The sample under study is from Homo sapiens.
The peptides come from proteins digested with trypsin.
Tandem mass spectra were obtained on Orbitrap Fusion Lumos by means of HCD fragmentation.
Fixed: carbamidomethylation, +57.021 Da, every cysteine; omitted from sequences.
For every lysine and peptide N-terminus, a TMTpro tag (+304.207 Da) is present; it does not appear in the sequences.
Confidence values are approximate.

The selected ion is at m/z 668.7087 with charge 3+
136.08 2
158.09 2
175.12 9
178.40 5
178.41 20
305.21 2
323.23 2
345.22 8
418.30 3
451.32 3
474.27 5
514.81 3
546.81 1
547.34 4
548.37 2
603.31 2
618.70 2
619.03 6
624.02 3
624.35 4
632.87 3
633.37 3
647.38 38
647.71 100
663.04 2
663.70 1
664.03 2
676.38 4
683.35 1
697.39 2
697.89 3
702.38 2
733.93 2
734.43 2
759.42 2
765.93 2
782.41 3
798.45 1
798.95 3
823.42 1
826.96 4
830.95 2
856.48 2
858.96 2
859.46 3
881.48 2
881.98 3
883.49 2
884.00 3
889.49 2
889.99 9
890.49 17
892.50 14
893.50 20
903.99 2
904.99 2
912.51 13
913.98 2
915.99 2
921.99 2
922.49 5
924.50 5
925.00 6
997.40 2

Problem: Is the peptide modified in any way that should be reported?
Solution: Yes. Modification entry: oxidation on M4.

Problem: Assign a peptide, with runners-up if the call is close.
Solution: LEEM[+15.9949]LRPLVEEGLR (confidence 0.99)

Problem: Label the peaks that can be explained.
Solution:
* 175.12 = y1 +R
* 345.22 = y3 +GL
* 474.27 = y4 +E
* 603.31 = y5 +E
* 702.38 = y6 +V
* 912.51 = y8 +PL
* 418.30 = b1 +L
* 547.34 = b2 +E
* 676.38 = b3 +E
* 823.42 = b4 +M[+15.9949]
* 546.81 = b6++ +LR
* 765.93 = b10++
* 858.96 = b12++ +EG
* 158.09 = y1-NH3
* 759.42 = b4-CH4SO
* 647.38 = p-CH4SO+++
* 663.04 = p-NH3+++
* 305.21 = intact tag
* 859.46 = b12++ 13C

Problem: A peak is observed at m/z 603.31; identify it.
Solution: The identity of the m/z 603.31 peak is y5: the last 5 residues (EEGLR), charge 1+.

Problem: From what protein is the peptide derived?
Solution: Delta-aminolevulinic acid dehydratase (ALAD, P13716), residues 61 to 74.

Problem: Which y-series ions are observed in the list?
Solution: y1, y3, y4, y5, y6 and y8.